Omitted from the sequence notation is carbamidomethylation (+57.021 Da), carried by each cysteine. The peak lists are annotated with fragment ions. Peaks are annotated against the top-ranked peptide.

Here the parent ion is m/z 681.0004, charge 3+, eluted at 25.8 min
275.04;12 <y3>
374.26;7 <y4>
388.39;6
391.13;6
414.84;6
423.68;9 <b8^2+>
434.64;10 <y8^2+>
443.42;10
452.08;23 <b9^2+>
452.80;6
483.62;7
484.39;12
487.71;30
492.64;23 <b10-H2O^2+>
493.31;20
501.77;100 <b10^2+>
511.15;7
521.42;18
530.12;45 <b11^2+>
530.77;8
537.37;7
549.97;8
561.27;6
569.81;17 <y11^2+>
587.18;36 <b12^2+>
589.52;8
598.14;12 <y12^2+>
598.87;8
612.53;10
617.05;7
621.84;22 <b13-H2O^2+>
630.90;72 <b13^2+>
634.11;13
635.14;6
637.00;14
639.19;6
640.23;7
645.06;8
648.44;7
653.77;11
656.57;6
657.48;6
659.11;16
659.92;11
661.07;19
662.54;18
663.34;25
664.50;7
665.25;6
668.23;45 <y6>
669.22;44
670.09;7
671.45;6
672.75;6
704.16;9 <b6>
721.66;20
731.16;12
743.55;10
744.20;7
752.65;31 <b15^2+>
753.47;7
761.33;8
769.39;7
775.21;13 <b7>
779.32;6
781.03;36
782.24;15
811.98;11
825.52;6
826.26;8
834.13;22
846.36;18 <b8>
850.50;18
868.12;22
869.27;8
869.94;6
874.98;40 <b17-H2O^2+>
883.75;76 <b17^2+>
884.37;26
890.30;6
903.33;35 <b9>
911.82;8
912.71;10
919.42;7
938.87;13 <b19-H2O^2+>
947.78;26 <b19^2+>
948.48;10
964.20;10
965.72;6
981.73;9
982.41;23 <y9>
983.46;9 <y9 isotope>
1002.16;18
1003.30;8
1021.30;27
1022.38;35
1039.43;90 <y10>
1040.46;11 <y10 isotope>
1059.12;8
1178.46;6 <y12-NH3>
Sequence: DM(ox)QKGQAAGVGNSIMYVGAK - high
Mods: oxidation on M2
Molecular formula: C85H141N25O29S2
Calculated monoisotopic mass: 2039.9768 Da
Matched intensity: 49%
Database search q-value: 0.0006
From protein: Phosphoribosylformylglycinamidine synthase subunit PurL (purL, A0A2T5IIH5)
Location: 198-217
Observed mass: 2039.979 Da
Residues whose order the peaks leave open: D1-Q6, G18-A19

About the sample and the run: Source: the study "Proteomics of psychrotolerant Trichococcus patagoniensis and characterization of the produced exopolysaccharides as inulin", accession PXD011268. Sample organism: Trichococcus patagoniensis. Recorded for this sample: strain: DSM 18806T; material: cells; treatment: growth at 30 °C; extract: French press lysate, in-gel tryptic digest; fraction: gel slice a. The digest was prepared with trypsin. For these measurements the instrument was LTQ Orbitrap and fragmentation was done by CID. Fragment m/z values are accurate only to about 0.5.